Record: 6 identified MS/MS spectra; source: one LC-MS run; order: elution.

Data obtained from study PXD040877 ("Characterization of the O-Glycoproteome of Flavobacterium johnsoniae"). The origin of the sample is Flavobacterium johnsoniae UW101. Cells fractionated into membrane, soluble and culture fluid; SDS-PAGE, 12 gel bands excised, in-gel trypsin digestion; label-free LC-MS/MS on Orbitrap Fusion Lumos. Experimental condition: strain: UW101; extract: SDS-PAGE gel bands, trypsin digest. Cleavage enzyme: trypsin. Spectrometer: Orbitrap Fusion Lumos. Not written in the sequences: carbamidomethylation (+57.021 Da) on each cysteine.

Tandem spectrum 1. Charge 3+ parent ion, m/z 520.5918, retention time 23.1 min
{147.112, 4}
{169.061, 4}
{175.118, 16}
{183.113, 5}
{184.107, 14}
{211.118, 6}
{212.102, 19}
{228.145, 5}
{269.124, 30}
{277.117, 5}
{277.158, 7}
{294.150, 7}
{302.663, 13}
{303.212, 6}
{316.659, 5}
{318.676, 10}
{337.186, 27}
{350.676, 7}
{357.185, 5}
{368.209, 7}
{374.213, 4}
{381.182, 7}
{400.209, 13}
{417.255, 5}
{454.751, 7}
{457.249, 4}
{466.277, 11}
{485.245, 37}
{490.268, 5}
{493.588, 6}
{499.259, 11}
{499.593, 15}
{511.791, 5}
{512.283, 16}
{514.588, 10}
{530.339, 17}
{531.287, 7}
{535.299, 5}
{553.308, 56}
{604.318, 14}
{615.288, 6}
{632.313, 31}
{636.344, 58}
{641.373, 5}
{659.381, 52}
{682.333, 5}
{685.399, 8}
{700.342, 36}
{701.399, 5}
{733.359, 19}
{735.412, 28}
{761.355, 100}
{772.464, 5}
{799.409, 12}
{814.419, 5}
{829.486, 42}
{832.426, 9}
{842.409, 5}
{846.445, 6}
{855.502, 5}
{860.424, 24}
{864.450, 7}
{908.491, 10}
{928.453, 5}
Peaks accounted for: 175.118 = y1; 303.212 = y2; 466.277 = y3; 553.308 = y4; 277.158 = y4²⁺; 700.342 = y5; 350.676 = y5²⁺; 799.409 = y6; 400.209 = y6²⁺; 928.453 = y7; 228.145 = b2; 357.185 = b3; 485.245 = b4; 632.313 = b5; 316.659 = b5²⁺; 761.355 = b6; 381.182 = b6²⁺; 860.424 = b7; 535.299 = y4-H2O; 636.344 = y5-CH4SO; 682.333 = y5-H2O; 318.676 = y5-CH4SO²⁺; 735.412 = y6-CH4SO; 368.209 = y6-CH4SO²⁺; 864.450 = y7-CH4SO; 211.118 = b2-NH3; 615.288 = b5-NH3; 842.409 = b7-H2O; 457.249 = a4; 604.318 = a5; 733.359 = a6; 832.426 = a7; 499.259 = prec-CH4SO³⁺; 514.588 = prec-H2O³⁺; 277.117 = int(FE); 499.593 = prec-CH4SO³⁺ M+1
Candidate: AREQFEVM[Oxidation]SYKR, probability 0.99
Bonds covered: 10 of 11

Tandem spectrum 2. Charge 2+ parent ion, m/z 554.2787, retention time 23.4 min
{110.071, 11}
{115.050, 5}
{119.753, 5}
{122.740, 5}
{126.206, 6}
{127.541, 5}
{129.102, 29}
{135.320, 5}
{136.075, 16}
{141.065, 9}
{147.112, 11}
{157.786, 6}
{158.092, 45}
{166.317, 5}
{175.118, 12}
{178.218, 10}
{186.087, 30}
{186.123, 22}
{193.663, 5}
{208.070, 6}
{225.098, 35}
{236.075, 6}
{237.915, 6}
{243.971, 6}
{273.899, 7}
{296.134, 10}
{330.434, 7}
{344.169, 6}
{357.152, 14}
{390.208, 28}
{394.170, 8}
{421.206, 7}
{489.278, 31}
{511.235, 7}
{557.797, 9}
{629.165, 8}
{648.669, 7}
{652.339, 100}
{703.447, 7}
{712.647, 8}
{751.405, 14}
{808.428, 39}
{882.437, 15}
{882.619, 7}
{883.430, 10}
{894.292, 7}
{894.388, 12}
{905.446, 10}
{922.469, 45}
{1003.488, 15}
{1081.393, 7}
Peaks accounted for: 175.118 = y1; 390.208 = y4; 489.278 = y5; 652.339 = y6; 751.405 = y7; 808.428 = y8; 922.469 = y9; 186.087 = b2; 357.152 = b4; 905.446 = y9-NH3; 158.092 = a2; 136.075 = imm Y
Candidate: NANGVYVGSAR, probability 0.99
Bonds covered: 7 of 10

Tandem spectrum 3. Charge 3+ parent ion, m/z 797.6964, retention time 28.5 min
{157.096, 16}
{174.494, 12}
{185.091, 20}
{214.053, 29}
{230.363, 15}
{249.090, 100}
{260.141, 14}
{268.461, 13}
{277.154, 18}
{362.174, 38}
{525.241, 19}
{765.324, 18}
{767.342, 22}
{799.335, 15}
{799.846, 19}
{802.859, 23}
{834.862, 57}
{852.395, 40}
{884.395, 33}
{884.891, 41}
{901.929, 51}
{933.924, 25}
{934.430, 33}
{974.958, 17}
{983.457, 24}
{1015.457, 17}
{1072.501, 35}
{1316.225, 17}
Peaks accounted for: 799.335 = y15²⁺; 834.862 = y16²⁺; 884.395 = y17²⁺; 933.924 = y18²⁺; 1015.457 = y19²⁺; 249.090 = b2; 362.174 = b3; 525.241 = b4; 767.342 = y15-CH4SO²⁺; 802.859 = y16-CH4SO²⁺; 852.395 = y17-CH4SO²⁺; 901.929 = y18-CH4SO²⁺; 983.457 = y19-CH4SO²⁺; 185.091 = b2-CH4SO; 884.891 = y17²⁺ M+1; 934.430 = y18²⁺ M+1
Candidate: TM[Oxidation]LYVVASDEM[Oxidation]EGRETGSAGQK, probability 0.90
Bonds covered: 6 of 21

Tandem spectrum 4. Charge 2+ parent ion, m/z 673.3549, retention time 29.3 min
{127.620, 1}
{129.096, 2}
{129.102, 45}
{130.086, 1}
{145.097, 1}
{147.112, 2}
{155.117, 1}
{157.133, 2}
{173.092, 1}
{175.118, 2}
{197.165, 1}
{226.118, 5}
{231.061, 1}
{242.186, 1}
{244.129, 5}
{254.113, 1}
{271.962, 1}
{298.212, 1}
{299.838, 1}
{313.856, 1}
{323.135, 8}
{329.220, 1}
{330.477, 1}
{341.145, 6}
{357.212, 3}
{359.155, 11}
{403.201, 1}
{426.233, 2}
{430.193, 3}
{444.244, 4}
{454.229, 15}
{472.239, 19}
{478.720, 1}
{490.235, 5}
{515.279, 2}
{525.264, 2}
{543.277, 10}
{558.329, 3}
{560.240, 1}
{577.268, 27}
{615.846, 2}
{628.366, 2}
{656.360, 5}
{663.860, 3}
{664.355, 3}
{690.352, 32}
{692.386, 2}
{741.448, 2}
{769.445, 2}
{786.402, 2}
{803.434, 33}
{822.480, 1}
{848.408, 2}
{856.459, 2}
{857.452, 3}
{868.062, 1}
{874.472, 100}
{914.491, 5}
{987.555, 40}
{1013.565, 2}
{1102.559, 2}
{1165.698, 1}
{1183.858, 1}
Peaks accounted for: 175.118 = y1; 403.201 = y3; 490.235 = y4; 577.268 = y5; 690.352 = y6; 803.434 = y7; 874.472 = y8; 987.555 = y9; 558.329 = y10²⁺; 615.846 = y11²⁺; 231.061 = b2; 359.155 = b3; 472.239 = b4; 543.277 = b5; 656.360 = b6; 769.445 = b7; 560.240 = y5-NH3; 786.402 = y7-NH3; 856.459 = y8-H2O; 857.452 = y8-NH3; 341.145 = b3-H2O; 454.229 = b4-H2O; 525.264 = b5-H2O; 444.244 = a4; 515.279 = a5; 628.366 = a6; 741.448 = a7; 664.355 = prec-H2O²⁺; 242.186 = int(KI); 244.129 = int(DK); 298.212 = int(IAL); 357.212 = int(DKI)
Candidate: DDKIALISSNNR, probability 0.99
Bonds covered: 10 of 11

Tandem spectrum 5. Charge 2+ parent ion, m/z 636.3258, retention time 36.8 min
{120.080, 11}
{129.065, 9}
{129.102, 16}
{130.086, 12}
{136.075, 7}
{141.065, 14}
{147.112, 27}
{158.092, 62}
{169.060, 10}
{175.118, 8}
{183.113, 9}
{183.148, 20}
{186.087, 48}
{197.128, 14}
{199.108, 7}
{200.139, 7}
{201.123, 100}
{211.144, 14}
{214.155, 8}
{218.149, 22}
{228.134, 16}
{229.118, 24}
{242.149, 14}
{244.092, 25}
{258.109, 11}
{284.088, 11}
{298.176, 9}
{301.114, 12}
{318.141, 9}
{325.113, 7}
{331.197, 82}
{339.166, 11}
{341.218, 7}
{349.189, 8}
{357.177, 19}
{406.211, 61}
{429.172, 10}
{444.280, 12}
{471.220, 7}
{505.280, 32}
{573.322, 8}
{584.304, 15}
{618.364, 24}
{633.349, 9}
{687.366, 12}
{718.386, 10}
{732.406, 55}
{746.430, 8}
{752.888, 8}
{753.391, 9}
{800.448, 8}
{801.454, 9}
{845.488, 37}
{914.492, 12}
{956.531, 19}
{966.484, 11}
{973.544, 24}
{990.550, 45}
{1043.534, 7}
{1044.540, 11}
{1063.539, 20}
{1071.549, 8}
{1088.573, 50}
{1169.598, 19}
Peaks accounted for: 147.112 = y1; 331.197 = y3; 444.280 = y4; 573.322 = y5; 687.366 = y6; 800.448 = y7; 914.492 = y8; 1043.534 = y9; 229.118 = b2; 129.102 = y1-H2O; 130.086 = y1-NH3; 201.123 = a2; 298.176 = int(LPS); 339.166 = int(LEN-H2O); 357.177 = int(LEN); 471.220 = int(ENLN)
Candidate: DLENLNELPSK, probability 0.99
Bonds covered: 8 of 10
Likely co-fragmented peptide: AGEFVYDHPFLWGSKR, charge 3, m/z 636.98; its peaks: 129.065 = b2; 175.118 = y1; 258.109 = b3; 633.349 = y5; 746.430 = y6; 990.550 = y8

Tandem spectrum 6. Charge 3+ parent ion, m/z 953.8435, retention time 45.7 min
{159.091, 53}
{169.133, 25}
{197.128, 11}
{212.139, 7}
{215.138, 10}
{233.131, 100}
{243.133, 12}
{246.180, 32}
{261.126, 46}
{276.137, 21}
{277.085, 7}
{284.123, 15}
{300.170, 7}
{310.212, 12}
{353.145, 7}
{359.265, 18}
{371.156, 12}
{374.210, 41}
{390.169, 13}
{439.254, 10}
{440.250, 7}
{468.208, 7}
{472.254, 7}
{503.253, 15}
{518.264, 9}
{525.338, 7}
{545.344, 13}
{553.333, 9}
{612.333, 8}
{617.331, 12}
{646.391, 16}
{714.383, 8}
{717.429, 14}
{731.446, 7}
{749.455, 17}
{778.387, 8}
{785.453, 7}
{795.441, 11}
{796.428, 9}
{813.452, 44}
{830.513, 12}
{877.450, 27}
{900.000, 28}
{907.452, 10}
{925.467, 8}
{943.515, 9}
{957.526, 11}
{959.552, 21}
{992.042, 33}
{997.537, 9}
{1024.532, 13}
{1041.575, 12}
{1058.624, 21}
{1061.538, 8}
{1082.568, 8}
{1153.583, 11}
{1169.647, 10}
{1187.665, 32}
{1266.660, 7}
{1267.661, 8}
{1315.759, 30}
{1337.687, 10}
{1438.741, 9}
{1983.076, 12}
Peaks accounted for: 246.180 = y2; 359.265 = y3; 545.344 = y4; 646.391 = y5; 717.429 = y6; 830.513 = y7; 959.552 = y8; 1058.624 = y9; 1187.665 = y10; 1315.759 = y11; 900.000 = y16²⁺; 943.515 = y17²⁺; 1983.076 = y18; 992.042 = y18²⁺; 1041.575 = y19²⁺; 261.126 = b2; 374.210 = b3; 503.253 = b4; 778.387 = b6; 877.450 = b7; 1061.538 = b9; 1169.647 = y10-H2O; 197.128 = b2-CH4SO; 310.212 = b3-CH4SO; 439.254 = b4-CH4SO; 714.383 = b6-CH4SO; 813.452 = b7-CH4SO; 997.537 = b9-CH4SO; 233.131 = a2; 215.138 = int(LE-CO); 243.133 = int(LE); 276.137 = int(M[Oxidation]K); 277.085 = int(EM[Oxidation]); 284.123 = int(PGE); 300.170 = int(WL); 371.156 = int(SPGE); 390.169 = int(LEM[Oxidation]); 468.208 = int(PSPGE); 472.254 = int(IATW); 518.264 = int(LEM[Oxidation]K); 612.333 = int(PGESIK); 159.091 = imm W
Candidate: M[Oxidation]ILEM[Oxidation]KVPSPGESIKEVEIATWLVK, probability 0.99
Bonds covered: 17 of 24